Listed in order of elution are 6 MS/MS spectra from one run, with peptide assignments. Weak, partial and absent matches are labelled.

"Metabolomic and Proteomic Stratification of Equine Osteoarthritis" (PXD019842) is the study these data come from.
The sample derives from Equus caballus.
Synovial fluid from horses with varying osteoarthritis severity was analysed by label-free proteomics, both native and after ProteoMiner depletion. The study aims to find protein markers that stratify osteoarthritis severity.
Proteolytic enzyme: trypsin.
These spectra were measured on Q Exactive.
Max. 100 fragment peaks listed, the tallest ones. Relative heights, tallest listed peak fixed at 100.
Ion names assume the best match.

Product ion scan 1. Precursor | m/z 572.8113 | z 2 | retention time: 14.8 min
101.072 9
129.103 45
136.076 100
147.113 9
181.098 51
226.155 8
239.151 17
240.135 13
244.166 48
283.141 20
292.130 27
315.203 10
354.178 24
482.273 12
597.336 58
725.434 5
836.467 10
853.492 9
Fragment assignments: 147.113 (y1 +K); 244.166 (y2 +P); 315.203 (y3 +A); 597.336 (y6 +PGQ); 725.434 (y7 +K); 853.492 (y8 +Q); 292.130 (b2 +YQ); 129.103 (y1-H2O); 226.155 (y2-H2O); 836.467 (y8-NH3); 283.141 (internal PGQ); 354.178 (internal PGQA); 482.273 (internal QQKP); 101.072 (immonium Q); 136.076 (immonium Y)
Likeliest peptide: YQQKPGQAPK, 99%
PTMs: none; Formula: C51H81N15O15; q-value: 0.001

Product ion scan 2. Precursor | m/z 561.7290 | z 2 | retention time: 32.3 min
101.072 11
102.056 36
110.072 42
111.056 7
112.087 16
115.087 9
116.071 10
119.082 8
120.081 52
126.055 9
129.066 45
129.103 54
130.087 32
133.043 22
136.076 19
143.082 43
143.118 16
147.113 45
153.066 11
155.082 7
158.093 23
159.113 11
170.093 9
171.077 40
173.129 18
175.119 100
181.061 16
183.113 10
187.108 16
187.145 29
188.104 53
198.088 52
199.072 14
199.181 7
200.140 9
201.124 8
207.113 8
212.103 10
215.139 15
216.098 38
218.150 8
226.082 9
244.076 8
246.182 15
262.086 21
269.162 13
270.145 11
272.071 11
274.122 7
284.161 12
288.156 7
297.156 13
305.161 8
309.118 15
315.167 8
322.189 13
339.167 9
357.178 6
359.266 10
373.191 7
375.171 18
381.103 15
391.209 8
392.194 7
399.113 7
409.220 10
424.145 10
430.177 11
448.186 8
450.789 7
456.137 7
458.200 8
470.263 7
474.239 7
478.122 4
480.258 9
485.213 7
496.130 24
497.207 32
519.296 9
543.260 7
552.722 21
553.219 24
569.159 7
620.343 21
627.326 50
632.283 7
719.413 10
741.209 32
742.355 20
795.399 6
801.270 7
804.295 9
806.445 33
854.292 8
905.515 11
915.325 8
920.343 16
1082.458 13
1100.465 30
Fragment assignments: 175.119 (y1 +R); 322.189 (y2 +F); 409.220 (y3 +S); 480.258 (y4 +A); 627.326 (y5 +F); 742.355 (y6 +D); 381.103 (b3 +E[+21.9819]ND); 496.130 (b4 +D); 801.270 (b7 +FAS); 158.093 (y1-NH3); 305.161 (y2-NH3); 391.209 (y3-H2O); 392.194 (y3-NH3); 478.122 (b4-H2O); 552.722 (precursor-H2O^2); 553.219 (precursor-NH3^2); 112.087 (immonium R-NH3); 120.081 (immonium F)
Likeliest peptide: ENDDFASFR with a sodium ion in place of a proton (+21.982 Da) (unlocalised), 90%

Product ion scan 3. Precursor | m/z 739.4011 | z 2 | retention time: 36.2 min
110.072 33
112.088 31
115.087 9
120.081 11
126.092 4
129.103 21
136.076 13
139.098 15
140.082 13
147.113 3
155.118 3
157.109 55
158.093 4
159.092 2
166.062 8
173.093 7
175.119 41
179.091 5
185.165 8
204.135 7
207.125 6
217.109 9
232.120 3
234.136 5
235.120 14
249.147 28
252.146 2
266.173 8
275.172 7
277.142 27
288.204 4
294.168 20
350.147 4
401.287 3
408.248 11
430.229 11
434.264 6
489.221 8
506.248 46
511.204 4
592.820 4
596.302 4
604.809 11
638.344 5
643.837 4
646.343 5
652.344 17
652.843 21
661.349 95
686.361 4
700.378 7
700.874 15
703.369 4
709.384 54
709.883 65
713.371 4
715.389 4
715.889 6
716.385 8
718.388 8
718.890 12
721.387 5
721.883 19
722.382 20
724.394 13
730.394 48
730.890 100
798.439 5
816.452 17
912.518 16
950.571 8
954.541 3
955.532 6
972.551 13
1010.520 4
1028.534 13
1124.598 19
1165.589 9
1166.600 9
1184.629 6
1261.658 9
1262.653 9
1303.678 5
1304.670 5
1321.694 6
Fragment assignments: 175.119 (y1 +R); 288.204 (y2 +L); 401.287 (y3 +L); 950.571 (y8); 1184.629 (y10 +PD[+21.9819]); 592.820 (y10^2); 1321.694 (y11 +H); 661.349 (y11^2); 294.168 (b2 +RH); 1303.678 (b11); 652.344 (b11^2); 157.109 (y1-H2O); 158.093 (y1-NH3); 1304.670 (y11-NH3); 652.843 (y11-NH3^2); 277.142 (b2-NH3); 511.204 (b4-NH3); 643.837 (b11-NH3^2); 266.173 (a2); 730.394 (precursor-H2O^2); 730.890 (precursor-NH3^2); 110.072 (immonium H); 112.088 (immonium R-NH3); 136.076 (immonium Y)
Likeliest peptide: RHPDYSVSLLLR, carrying a sodium ion in place of a proton (+21.982 Da) at an undetermined site, 90%

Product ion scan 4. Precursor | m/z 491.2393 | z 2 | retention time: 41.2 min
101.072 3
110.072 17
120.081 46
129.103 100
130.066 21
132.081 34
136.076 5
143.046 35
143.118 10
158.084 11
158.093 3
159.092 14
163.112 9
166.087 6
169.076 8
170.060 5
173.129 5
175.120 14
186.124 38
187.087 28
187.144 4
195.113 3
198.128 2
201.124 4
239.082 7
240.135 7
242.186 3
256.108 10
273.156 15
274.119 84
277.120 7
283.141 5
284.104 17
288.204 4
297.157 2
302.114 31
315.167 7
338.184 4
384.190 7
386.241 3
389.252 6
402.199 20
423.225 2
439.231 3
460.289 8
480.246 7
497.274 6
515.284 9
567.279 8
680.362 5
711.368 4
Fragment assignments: 166.087 (y1 +F); 423.225 (y3 +KE); 480.246 (y4 +G); 567.279 (y5 +S); 680.362 (y6 +L); 302.114 (b2 +DW); 277.120 (y2-H2O); 284.104 (b2-H2O); 274.119 (a2); 273.156 (internal SGK); 297.157 (internal GKE-H2O); 315.167 (internal GKE); 386.241 (internal LSGK); 402.199 (internal SGKE); 120.081 (immonium F); 159.092 (immonium W)
Likeliest peptide: DWLSGKEF, 85%
PTMs: none; Formula: C46H64N10O14; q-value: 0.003

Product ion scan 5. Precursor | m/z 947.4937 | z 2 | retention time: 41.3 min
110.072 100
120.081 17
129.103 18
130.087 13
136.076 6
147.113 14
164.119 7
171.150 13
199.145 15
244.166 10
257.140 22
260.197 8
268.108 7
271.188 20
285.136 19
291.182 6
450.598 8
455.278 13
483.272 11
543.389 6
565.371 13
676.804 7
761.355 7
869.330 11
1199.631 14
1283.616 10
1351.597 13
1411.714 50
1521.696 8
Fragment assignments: 147.113 (y1 +K); 260.197 (y2 +I); 543.389 (y5 +IGL); 1199.631 (y10); 1411.714 (y12 +PD); 199.145 (b2 +VV); 483.272 (b4 +FH); 1351.597 (b11); 1521.696 (b13 +IG); 761.355 (b13^2); 129.103 (y1-H2O); 130.087 (y1-NH3); 171.150 (a2); 455.278 (a4); 257.140 (internal FH-CO); 285.136 (internal FH); 110.072 (immonium H); 120.081 (immonium F); 136.076 (immonium Y)
Likeliest peptide: VVFHPDYQEVDIGLIK with a sodium ion in place of a proton (+21.982 Da); the site is not settled, 40%

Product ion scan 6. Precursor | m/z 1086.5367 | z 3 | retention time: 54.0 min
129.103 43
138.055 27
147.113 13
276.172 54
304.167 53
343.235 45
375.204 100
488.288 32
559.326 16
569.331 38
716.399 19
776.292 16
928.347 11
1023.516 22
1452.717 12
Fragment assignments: 147.113 (y1 +K); 343.235 (y3 +PV); 569.331 (y5 +PE); 716.399 (y6 +F); 1023.516 (y9 +SGY); 1452.717 (y13); 304.167 (b2 +[+57.0215]-VF); 375.204 (b3 +A); 488.288 (b4 +L); 559.326 (b5 +A); 129.103 (a1); 276.172 (a2)
Likeliest peptide: [+57.0215]-VFALAPGC[+57.0215]GTTSDSTVALGC[+57.0215]LVSGYFPEPVK, 40%